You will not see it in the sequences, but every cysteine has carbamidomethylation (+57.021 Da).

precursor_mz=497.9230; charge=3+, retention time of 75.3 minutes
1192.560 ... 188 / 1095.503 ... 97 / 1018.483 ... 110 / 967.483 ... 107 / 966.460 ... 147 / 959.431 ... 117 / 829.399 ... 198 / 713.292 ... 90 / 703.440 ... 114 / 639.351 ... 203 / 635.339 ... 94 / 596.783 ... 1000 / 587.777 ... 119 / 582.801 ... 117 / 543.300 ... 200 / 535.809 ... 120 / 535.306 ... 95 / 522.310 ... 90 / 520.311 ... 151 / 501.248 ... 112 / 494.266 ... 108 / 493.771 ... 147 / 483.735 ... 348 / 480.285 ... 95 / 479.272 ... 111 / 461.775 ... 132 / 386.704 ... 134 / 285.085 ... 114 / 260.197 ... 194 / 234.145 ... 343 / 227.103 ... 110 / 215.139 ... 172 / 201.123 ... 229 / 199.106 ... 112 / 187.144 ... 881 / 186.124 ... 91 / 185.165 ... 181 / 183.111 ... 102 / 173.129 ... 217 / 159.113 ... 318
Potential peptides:
#1 LSVPEHSFDFVSK | 90%
Modified residues: none
Formula: C69H102N16O21
Precursor error: +4.4 ppm
Cleavages seen: 7 of 12
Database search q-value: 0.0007
Observed mass: 1490.747 Da
Order not shown by the fragments: L1-S2, S7-D9, F10-V11, S12-K13
Fragment matches:
m/z 234.145: y2
m/z 480.285: y4
m/z 829.399: y7
m/z 966.460: y8
m/z 483.735: y8++
m/z 1095.503: y9
m/z 1192.560: y10
m/z 596.783: y10++
m/z 201.123: b2
m/z 587.777: y10-H2O++
m/z 183.111: b2-H2O
m/z 173.129: a2
m/z 199.106: PE-CO internal
m/z 227.103: PE internal

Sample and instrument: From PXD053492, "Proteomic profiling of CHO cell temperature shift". The biological source of the sample is Cricetulus griseus. Sample details: strain: CHO-K1 (monoclonal antibody producing); material: cells; medium: SFM-II; treatment: 37 °C (no shift). enzyme=trypsin. Data were collected with HCD fragmentation on Orbitrap Eclipse.